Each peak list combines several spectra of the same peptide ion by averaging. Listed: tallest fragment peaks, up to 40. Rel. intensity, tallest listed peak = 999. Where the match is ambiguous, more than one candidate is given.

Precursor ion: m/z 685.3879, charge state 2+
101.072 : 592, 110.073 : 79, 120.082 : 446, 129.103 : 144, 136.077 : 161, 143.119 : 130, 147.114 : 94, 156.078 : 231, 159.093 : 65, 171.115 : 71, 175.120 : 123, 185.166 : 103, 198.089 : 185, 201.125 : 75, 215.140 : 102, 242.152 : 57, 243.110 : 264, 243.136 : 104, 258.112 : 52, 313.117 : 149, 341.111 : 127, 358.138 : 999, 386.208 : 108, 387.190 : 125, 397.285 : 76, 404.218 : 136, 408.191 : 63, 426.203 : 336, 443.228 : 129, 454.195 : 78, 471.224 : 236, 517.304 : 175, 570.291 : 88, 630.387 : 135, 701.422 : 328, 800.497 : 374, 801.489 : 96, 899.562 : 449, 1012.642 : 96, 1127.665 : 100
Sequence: (+57.02)-ANDIVVALLQEK, probability 99%
Chemical formula: C60H104N16O20; Protein match: Isoleucine--tRNA ligase (ileS, P00956); Species: Escherichia coli; Order not shown by the fragments: A1-N2, Q10-E11
Fragment ions:
101.072: a1
129.103: y1-H2O
143.119: internal VA-CO
147.114: y1
171.115: internal VA
242.152: internal LQ
243.110: b2
258.112: internal QE
341.111: b3-NH3
358.138: b3
386.208: y3-H2O
387.190: y3-NH3
397.285: internal VALL
404.218: y3
443.228: a4
454.195: b4-NH3
471.224: b4
517.304: y4
570.291: b5
630.387: y5
701.422: y6
800.497: y7
801.489: y7 isotope
899.562: y8
1012.642: y9
1127.665: y10

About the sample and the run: Sample: Escherichia coli. Dissociation method: HCD.